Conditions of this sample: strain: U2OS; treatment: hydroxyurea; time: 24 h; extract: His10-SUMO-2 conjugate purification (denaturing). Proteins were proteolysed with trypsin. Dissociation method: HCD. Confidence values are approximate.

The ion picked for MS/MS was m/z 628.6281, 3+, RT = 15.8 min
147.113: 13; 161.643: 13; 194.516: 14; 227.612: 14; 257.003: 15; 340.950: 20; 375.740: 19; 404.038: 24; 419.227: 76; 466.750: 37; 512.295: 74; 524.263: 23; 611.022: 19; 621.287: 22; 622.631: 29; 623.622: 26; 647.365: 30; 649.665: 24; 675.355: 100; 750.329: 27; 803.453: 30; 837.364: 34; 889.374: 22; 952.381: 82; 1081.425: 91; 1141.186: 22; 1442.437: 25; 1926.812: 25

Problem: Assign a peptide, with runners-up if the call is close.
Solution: RQINYKEDSESDGSQK
How sure: firm, 99%
Other possibilities: none in contention

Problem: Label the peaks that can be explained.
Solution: 147.113 (y1); 419.227 (y4); 466.750 (b7++); 512.295 (b4); 524.263 (b8++); 621.287 (y6); 622.631 (parent-H2O+++); 647.365 (a5); 675.355 (b5); 750.329 (y7); 803.453 (b6); 837.364 (y8); 952.381 (y9); 1081.425 (y10)

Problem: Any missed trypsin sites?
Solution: 2; cleavage was missed after R1 and K6.